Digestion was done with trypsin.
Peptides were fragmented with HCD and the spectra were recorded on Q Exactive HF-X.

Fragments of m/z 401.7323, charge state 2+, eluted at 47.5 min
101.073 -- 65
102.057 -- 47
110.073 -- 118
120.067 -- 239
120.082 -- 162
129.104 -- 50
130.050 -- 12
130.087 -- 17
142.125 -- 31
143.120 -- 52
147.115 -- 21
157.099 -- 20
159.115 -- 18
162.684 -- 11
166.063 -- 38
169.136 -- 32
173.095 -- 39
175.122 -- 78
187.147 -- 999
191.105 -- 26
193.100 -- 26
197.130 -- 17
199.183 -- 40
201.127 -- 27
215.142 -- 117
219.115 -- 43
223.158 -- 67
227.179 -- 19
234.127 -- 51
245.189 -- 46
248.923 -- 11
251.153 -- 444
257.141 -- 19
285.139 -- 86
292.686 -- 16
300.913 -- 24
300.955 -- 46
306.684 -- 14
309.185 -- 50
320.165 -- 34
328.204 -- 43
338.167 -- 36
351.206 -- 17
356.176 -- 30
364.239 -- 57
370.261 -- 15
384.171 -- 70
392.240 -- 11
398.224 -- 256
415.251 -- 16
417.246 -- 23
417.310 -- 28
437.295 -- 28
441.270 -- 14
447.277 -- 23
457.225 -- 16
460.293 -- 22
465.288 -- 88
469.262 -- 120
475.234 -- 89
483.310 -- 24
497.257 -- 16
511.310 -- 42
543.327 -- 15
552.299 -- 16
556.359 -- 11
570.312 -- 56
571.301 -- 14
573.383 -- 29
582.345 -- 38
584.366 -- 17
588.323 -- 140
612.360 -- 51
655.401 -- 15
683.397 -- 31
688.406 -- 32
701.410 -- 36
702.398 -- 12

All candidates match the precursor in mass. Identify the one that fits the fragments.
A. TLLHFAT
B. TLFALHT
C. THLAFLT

It's A: TLLHFAT.

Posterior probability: 0.99
Fragment annotation: y1-18 102.057 | imm(H) 110.073 | y1 120.067 | imm(F) 120.082 | y2-18 173.095 | a2 187.147 | y2 191.105 | b2-18 197.130 | int. LL-28 199.183 | b2 215.142 | int. FA 219.115 | int. LH-28 223.158 | int. LL 227.179 | int. LH 251.153 | int. HF-28 257.141 | int. HF 285.139 | b5^2+ 306.684 | y3-18 320.165 | y6^2+ 351.206 | int. HFA 356.176 | int. LLH 364.239 | int. LHF 398.224 | a4 437.295 | b4-18 447.277 | y4-18 457.225 | b4 465.288 | int. LHFA 469.262 | y4 475.234 | int. LLHF 511.310 | y5-18 570.312 | a5 584.366 | y5 588.323 | b5 612.360 | a6 655.401 | b6 683.397 | y6 701.410